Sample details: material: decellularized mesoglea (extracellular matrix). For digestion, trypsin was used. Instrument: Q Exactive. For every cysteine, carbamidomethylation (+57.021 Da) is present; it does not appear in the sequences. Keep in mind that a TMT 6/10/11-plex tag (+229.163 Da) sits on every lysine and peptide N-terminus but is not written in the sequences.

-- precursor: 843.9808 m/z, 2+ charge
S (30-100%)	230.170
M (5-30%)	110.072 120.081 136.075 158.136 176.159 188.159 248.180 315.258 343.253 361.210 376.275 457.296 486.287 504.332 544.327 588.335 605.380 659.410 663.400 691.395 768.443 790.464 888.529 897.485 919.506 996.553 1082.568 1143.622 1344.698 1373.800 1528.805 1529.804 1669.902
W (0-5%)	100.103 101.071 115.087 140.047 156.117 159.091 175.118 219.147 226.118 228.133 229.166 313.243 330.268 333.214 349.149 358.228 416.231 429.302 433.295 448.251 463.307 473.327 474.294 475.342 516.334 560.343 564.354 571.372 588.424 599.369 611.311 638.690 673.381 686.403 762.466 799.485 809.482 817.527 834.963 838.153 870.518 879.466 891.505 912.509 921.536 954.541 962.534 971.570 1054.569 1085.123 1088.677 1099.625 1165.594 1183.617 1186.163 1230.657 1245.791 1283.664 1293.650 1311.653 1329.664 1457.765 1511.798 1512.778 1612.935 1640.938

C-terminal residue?
K, lysine.

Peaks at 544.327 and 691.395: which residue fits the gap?
Between the peaks lies a gap of 147.068, matching phenylalanine (F), for which the residue mass is 147.068.

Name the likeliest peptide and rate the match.
LNSFVEYTQK, 99%

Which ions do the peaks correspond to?
imm(Q) at 101.071, imm(F) at 120.081, imm(Y) at 136.075, tag ion at 230.170, a1 at 315.258, b1 at 343.253, NSF internal at 349.149, y1 at 376.275, a2 at 429.302, b2 at 457.296, y2 at 504.332, a3 at 516.334, b3 at 544.327, y3 at 605.380, a4 at 663.400, b4-H2O at 673.381, b4 at 691.395, a5 at 762.466, y4 at 768.443, b5 at 790.464, parent-H2O++ at 834.963, y5-H2O at 879.466, a6 at 891.505, y5 at 897.485, b6 at 919.506, y6 at 996.553, a7 at 1054.569, b7 at 1082.568, y7 at 1143.622, b8 at 1183.617, y8 at 1230.657, y9 at 1344.698